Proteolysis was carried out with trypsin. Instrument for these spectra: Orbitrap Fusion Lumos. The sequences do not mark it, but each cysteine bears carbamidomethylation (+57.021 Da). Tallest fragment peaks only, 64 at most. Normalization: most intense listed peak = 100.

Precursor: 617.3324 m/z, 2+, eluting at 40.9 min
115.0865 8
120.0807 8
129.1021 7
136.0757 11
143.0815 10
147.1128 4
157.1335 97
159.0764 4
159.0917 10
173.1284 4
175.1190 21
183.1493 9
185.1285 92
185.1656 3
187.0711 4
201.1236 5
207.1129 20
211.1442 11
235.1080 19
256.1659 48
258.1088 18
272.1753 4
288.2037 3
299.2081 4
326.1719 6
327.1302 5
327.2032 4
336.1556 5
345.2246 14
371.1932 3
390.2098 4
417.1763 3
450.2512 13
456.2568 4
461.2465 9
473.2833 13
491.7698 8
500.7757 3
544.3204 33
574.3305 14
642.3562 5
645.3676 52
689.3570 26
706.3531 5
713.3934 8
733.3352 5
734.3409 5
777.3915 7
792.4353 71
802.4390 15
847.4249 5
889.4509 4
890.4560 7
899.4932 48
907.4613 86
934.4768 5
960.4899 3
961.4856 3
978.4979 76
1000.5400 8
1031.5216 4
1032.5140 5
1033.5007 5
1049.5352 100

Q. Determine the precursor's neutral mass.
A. It comes to 1232.650 Da, via (m/z − 1.00728) × 2.

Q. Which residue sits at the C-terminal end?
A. R (arginine).

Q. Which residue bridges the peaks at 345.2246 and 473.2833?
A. That is a gap of 128.0587, so it matches glutamine (Q) (residue mass 128.0586).

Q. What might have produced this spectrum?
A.
#1 ALAADFTAQGIR | high, 99%

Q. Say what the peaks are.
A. 175.12 y1 | 288.20 y2 | 345.22 y3 | 473.28 y4 | 544.32 y5 | 645.37 y6 | 792.44 y7 | 907.46 y8 | 978.50 y9 | 1049.54 y10 | 185.13 b2 | 256.17 b3 | 327.20 b4 | 456.26 y4-NH3 | 960.49 y9-H2O | 1031.52 y10-H2O | 1032.51 y10-NH3 | 157.13 a2 | 299.21 a4 | 115.09 int(AA-CO) | 143.08 int(AA) | 159.08 int(AD-CO) | 187.07 int(AD) | 258.11 int(AAD) | 371.19 int(LAAD) | 120.08 F immonium | 961.49 y9-H2O iso1